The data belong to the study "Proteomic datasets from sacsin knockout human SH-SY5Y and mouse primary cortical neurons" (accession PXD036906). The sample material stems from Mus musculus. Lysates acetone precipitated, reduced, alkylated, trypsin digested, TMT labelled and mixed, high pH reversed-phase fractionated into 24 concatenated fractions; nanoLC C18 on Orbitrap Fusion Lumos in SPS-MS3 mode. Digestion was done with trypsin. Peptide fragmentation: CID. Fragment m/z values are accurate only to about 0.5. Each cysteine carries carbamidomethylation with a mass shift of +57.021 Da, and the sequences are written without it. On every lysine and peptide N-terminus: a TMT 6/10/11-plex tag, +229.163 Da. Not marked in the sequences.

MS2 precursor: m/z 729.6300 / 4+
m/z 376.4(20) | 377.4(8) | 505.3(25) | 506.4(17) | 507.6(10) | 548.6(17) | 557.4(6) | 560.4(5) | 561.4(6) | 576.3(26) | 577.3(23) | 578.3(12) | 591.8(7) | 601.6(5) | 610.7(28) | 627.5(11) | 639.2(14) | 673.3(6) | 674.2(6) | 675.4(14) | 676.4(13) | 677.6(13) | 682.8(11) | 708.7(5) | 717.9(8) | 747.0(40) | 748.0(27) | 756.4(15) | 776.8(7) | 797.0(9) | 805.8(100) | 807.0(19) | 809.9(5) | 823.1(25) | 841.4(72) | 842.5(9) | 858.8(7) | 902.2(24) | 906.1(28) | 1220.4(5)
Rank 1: YPSPPVGSVSAPNLPTAEENLEYVR (90%)
Calculated monoisotopic mass: 2914.4915 Da; Mass error: -0.2 ppm; Share of listed intensity explained: 10%; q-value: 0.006; Source protein: Crk-like protein (Crkl, P47941); Residues: 105-129; Residues the ladder does not order: Y1-V9, P12-N13, L14-R25
Fragment ions: 557.4 = b9^2, 717.9 = y12^2, 823.1 = y14^2, 858.8 = y15^2, 902.2 = y16^2